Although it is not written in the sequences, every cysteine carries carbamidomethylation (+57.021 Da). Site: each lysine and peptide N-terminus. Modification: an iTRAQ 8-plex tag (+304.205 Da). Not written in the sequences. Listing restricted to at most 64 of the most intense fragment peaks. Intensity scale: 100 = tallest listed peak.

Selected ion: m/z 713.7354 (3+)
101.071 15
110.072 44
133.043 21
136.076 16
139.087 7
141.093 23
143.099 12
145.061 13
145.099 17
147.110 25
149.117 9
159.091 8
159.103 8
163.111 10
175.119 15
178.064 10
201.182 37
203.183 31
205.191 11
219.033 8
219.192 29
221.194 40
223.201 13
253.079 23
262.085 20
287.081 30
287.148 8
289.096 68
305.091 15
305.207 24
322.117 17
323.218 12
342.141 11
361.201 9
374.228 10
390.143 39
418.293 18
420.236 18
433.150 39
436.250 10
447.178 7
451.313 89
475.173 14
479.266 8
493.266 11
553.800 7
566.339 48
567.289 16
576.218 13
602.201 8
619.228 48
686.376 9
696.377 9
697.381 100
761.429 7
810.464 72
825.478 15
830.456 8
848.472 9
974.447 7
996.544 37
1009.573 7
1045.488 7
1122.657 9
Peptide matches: no reliable match

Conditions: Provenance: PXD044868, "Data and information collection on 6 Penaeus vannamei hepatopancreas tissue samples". Sample source (organism): Penaeus vannamei. Experimental condition: material: hepatopancreas; treatment: white spot syndrome virus infection; time: 12 h post infection. Enzyme: trypsin. Instrument for these spectra: Q Exactive HF.